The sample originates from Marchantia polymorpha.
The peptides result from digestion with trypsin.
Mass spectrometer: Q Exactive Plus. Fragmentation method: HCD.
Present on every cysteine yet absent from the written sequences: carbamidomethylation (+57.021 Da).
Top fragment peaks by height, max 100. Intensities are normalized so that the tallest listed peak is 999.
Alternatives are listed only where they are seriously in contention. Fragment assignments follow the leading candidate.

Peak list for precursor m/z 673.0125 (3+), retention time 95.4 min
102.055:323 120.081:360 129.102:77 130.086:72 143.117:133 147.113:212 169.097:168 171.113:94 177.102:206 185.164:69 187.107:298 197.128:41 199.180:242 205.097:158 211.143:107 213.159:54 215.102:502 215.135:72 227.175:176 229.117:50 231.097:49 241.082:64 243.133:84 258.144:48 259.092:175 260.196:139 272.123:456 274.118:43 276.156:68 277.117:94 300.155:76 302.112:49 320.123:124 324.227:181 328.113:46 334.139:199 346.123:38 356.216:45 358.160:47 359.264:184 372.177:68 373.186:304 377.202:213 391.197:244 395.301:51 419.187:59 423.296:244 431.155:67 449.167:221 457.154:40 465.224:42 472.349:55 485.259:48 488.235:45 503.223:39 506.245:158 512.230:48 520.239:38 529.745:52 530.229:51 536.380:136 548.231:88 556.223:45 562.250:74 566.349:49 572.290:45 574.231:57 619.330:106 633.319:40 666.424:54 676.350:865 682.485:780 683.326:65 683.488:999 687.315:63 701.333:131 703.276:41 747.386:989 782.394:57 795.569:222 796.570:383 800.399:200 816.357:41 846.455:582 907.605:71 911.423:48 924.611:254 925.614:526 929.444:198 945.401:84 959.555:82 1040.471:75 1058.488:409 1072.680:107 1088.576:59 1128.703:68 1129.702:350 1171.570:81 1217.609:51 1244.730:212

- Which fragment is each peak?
  102.055 -> immonium E; 129.102 -> y1-H2O+; 130.086 -> y1-NH3+; 147.113 -> y1+; 199.180 -> a2+; 227.175 -> b2+; 258.144 -> y2-H2O+; 276.156 -> y2+; 300.155 -> internal GIE; 328.113 -> internal EES-H2O; 346.123 -> internal EES; 356.216 -> b3+; 358.160 -> internal EVE; 372.177 -> internal LEE; 377.202 -> y3+; 485.259 -> b4+; 488.235 -> y4-H2O+; 506.245 -> y4+; 572.290 -> b5+; 619.330 -> y5+; 676.350 -> y6+; 683.326 -> b6-H2O+; 701.333 -> b6+; 747.386 -> y7+; 782.394 -> b7-H2O+; 800.399 -> b7+; 846.455 -> y8+; 929.444 -> b8+; 1040.471 -> b9-H2O+; 1058.488 -> b9+; 1088.576 -> y10+; 1171.570 -> b10+

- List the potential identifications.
  LLEESEVEEIVAGIETEK 0.99
Another precursor seems to contribute: VDGFEIPLIVIK, charge 2, m/z 671.90; its peaks: 215.102 -> b2+; 260.196 -> y2+; 272.123 -> b3+; 359.264 -> y3+; 472.349 -> y4+; 548.231 -> b5+; 682.485 -> y6+; 795.569 -> y7+; 924.611 -> y8+; 1128.703 -> y10+